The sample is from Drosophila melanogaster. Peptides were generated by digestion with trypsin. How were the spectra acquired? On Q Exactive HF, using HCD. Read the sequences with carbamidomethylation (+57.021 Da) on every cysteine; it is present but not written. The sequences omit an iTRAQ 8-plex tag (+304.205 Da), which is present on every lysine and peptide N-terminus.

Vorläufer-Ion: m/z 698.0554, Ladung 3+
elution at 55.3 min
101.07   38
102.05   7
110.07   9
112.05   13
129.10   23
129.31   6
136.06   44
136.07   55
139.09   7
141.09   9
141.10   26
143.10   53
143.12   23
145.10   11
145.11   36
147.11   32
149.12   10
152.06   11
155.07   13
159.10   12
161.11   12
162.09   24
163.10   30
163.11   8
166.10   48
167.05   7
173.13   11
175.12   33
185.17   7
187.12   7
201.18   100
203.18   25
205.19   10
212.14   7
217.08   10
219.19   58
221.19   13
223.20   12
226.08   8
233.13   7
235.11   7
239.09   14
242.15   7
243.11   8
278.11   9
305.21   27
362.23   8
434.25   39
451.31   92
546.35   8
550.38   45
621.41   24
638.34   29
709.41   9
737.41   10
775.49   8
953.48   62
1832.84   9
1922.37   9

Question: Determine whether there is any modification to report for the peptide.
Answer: None.

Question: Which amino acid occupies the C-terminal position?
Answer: Lysine, symbol K.

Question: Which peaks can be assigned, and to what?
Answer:
imm Q	101.07
imm E	102.05
imm Y	136.07
whole tag	305.21
b1	434.25
y1	451.31
y2	550.38
y3	621.41
b3	638.34
a4	709.41
b4	737.41
b6	953.48

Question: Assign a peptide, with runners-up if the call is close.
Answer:
- EFGVTDIQNYAVK: 0.99

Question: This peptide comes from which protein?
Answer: Hsc70Cb, isoform G (Hsp110, M9MSL3), residues 388 to 400.

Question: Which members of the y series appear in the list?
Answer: y1, y2 and y3.

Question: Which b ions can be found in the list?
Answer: b1, b3, b4 and b6.